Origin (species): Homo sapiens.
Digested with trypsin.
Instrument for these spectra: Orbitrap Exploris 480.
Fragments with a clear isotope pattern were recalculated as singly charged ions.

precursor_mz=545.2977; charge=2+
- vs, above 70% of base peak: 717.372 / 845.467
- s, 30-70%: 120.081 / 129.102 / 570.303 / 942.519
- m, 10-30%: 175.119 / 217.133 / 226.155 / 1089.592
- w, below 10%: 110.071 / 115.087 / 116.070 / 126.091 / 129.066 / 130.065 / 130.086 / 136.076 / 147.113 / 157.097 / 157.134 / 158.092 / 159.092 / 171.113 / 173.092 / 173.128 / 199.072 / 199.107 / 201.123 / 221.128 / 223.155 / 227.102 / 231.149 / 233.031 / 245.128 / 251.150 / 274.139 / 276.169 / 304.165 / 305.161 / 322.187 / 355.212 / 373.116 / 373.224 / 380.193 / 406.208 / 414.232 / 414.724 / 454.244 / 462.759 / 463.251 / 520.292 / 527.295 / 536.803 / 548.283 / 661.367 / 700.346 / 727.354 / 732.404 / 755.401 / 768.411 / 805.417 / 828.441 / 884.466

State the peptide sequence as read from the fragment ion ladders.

Charge 2+ and m/z 545.2977 put the neutral mass of the precursor at 1088.581 Da.

Beginning at water plus a proton (19.018), read the y ions from the C-terminus:
y1 175.119: +156.101 = R
y2 322.187: +147.068 = F
y4 570.303: +248.116 = a gap that could be F + T
y5 717.372: +147.069 = F
y6 845.467: +128.095 = K
y7 942.519: +97.052 = P
MH+ exceeds the last y ion by 147.07, corresponding to F

b series, N-terminal residue first, counted from a proton (1.007):
b2 245.128: +244.121 = a gap that could be F + P, or L/I + M
b3 373.224: +128.096 = K
b4 520.292: +147.068 = F
b6 768.411: +248.119 = a gap that could be F + T
From the final b ion to the whole peptide (MH+ minus water): 303.17 = a gap that could be F + R

Partial sequence: FPKF<248.119>FR.

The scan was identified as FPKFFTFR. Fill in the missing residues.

Gap 248.119 -> FT (248.116)
Total: 1088.581 Da calculated, 1088.581 Da from the precursor.

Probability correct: 99%
Fragment matches: immonium F at 120.081, y1-NH3 at 158.092, y1 at 175.119, a2 at 217.133, int. PK at 226.155, b2 at 245.128, int. KF at 276.169, y2-NH3 at 305.161, y2 at 322.187, b3-H2O at 355.212, b3 at 373.224, y3-NH3 at 406.208, y6-H2O 2+ at 414.232, y6-NH3 2+ at 414.724, y7-H2O 2+ at 462.759, y7-NH3 2+ at 463.251, b4 at 520.292, y4 at 570.303, y5-NH3 at 700.346, y5 at 717.372, b6 at 768.411, y6-NH3 at 828.441, y6 at 845.467, y7 at 942.519, precursor at 1089.592